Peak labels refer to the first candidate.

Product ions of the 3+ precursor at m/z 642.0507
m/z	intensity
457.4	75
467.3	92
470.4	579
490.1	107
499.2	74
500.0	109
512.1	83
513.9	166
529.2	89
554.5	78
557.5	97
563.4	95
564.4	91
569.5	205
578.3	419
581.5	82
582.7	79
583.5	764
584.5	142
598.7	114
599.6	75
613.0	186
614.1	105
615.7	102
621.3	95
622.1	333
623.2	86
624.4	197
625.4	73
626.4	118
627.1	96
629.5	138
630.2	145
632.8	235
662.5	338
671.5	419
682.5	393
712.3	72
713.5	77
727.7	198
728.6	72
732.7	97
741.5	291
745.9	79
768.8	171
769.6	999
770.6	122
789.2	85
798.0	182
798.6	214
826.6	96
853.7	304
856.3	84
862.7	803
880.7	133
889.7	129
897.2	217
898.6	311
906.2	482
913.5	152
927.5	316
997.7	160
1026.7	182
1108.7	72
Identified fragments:
mz,ion
470.4,y4
583.5,y5
682.5,y6
769.6,y7
898.6,y8
997.7,y9
741.5,y13^2
798.0,y14^2
862.7,y15^2
906.2,y16^2
557.5,b5
927.5,b8
1026.7,b9
513.9,b9^2
578.3,b10^2
622.1,b11^2
671.5,b12^2
889.7,b16^2
1108.7,y10-H2O
613.0,b11-H2O^2
662.5,b12-H2O^2
880.7,b16-H2O^2 or y8-H2O
584.5,y5+i
770.6,y7+i
Match: ISEINKIEVESVIPILK [0.99]
Formula: C88H154N20O27 | Mass error: +0.5 ppm | Share of listed intensity explained: 63% | Bonds covered: 12 of 16 | Protein: Phage exonuclease (NWMN_1922, A0A0H3K9M8) | Organism: Staphylococcus aureus | Observed mass: 1923.130 Da | Order not fixed by the main ion series: K6-E8, P14-L16

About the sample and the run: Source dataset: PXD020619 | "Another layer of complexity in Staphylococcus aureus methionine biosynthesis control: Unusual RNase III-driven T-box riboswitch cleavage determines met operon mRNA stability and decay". Material from Staphylococcus aureus subsp. aureus str. Newman was analysed. Sample details: strain: Newman; material: cells; medium: chemically defined medium without methionine; treatment: methionine addition after methionine deprivation; dose: 10 mM methionine; time: 60 min after methionine addition; method: Orbitrap Elite, label-free. Protein cleavage by trypsin. The peptide ions were fragmented by CID. The fragment scans are low resolution (about ±0.5 m/z).